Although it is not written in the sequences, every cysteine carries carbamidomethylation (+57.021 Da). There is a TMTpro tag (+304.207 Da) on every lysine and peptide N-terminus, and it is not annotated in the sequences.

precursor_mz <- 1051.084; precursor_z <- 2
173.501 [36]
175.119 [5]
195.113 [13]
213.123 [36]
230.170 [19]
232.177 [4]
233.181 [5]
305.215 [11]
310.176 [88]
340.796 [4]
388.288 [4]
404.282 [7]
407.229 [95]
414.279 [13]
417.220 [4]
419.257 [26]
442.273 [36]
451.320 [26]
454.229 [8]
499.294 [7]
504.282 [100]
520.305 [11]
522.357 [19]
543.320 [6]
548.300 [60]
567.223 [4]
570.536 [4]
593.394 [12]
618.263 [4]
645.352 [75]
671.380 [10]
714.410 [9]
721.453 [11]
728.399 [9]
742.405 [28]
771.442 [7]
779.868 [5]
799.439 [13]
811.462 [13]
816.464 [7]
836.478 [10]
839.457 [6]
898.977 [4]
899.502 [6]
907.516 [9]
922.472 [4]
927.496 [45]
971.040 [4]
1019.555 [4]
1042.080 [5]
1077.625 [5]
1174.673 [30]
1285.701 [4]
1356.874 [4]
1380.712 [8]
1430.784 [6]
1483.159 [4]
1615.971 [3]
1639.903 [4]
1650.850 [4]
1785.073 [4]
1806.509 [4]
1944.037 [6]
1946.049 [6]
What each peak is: 451.320 y1 +K | 522.357 y2 +A | 593.394 y3 +A | 721.453 y4 +Q | 836.478 y5 +D | 907.516 y6 +A | 1077.625 y8 +GL | 1174.673 y9 +P | 1430.784 y12 +GAQ | 442.273 b1 +H | 543.320 b2 +T | 671.380 b3 +Q | 728.399 b4 +G | 799.439 b5 +A | 927.496 b6 +Q | 1380.712 b11 | 1650.850 b14 +QAA | 1285.701 y10-NH3 | 414.279 a1 | 771.442 a5 | 899.502 a6 | 1042.080 prec-H2O++ | 454.229 internal PGLAD | 305.215 intact tag
First choice: HTQGAQPGLADQAAK
Estimated probability: 0.99
Not ruled out: none close
Elemental formula: C78[13C]14H151N23[15N]4O28
Theoretical neutral mass: 2100.1573 Da
Intensity explained: 30%
Neutral mass: 2100.153 Da
Order not shown by the fragments: G8-L9

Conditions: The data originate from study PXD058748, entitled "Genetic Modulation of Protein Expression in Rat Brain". The sample originates from Rattus norvegicus. The sample: material: whole brain. The proteins underwent trypsin digestion. Setup: Orbitrap Fusion, HCD.